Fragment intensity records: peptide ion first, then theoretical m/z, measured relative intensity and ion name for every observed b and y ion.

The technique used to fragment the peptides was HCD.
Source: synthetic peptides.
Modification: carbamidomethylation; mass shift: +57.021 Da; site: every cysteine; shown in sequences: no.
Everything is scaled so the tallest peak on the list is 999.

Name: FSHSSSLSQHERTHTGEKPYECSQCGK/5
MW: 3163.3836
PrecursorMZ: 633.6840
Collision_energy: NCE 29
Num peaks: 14
147.113 333 y1
204.134 400 y2
235.108 514 b2
364.165 311 y3
372.167 488 b3
564.726 545 y9²⁺
579.255 446 y5
721.806 300 y12²⁺
735.325 999 y18³⁺
739.286 895 y6
772.329 609 y13²⁺
778.011 406 y19³⁺
868.329 450 y7
1128.445 393 y9

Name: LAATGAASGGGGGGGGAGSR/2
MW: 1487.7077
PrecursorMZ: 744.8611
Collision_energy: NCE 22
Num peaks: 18
185.128 130 b2
256.166 141 b3
319.172 139 y3
357.213 146 b4
485.272 295 b6
556.309 430 b7
561.274 121 y7
617.282 416 y17²⁺
643.341 228 b8
652.801 586 y18²⁺
675.317 165 y9
732.338 196 y10
757.384 158 b10
789.360 335 y11
846.381 774 y12
933.413 999 y13
1004.450 453 y14
1132.509 173 y16

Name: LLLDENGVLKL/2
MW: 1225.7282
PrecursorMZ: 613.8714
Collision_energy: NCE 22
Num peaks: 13
132.102 53 y1
227.175 999 b2
260.197 258 y2
340.259 191 b3
373.281 98 y3
455.286 115 b4
548.324 96 b10²⁺
557.329 39 y10²⁺
584.329 79 b5
854.462 46 b8
887.483 85 y8
967.546 56 b9
1000.567 264 y9

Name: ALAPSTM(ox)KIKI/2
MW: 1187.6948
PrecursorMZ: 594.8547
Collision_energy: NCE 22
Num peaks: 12
132.102 13 y1
185.128 277 b2
256.166 260 b3
260.197 104 y2
467.276 999 y8²⁺
502.794 764 y9²⁺
529.307 146 b10²⁺
559.336 24 y10²⁺
836.491 40 y7
929.512 127 b9
933.544 446 y8
1004.581 109 y9

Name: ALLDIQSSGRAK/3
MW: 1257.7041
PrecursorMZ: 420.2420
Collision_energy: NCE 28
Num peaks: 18
147.113 42 y1
185.128 322 b2
218.150 19 y2
298.213 18 b3
303.172 23 y6²⁺
367.201 139 y7²⁺
413.239 31 b4
423.743 400 y8²⁺
431.272 97 y4
481.257 472 y9²⁺
518.305 228 y5
526.324 12 b5
537.799 999 y10²⁺
594.341 93 y11²⁺
605.337 895 y6
733.395 603 y7
846.479 130 y8
961.506 127 y9

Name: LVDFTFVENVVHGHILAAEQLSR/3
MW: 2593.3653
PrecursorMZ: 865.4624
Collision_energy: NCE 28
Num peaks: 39
175.119 30 y1
213.160 477 b2
262.151 27 y2
328.187 586 b3
375.235 12 y3
475.255 122 b4
503.294 56 y4
569.322 35 y10²⁺
576.303 167 b5
597.833 67 y11²⁺
632.336 49 y5
666.363 174 y12²⁺
703.373 85 y6
715.897 112 y13²⁺
723.371 97 b6
765.431 63 y14²⁺
774.410 151 y7
797.904 103 b14²⁺
822.440 291 b7
822.452 291 y15²⁺
854.446 79 b15²⁺
886.974 634 y16²⁺
887.495 790 y8
910.988 35 b16²⁺
936.508 699 y17²⁺
946.507 31 b17²⁺
951.482 23 b8
1000.579 88 y9
1010.042 880 y18²⁺
1060.566 795 y19²⁺
1134.100 278 y20²⁺
1137.637 33 y10
1164.594 17 b10
1191.614 999 y21²⁺
1194.659 120 y11
1241.148 40 y22²⁺
1331.718 75 y12
1400.721 17 b12
1430.786 34 y13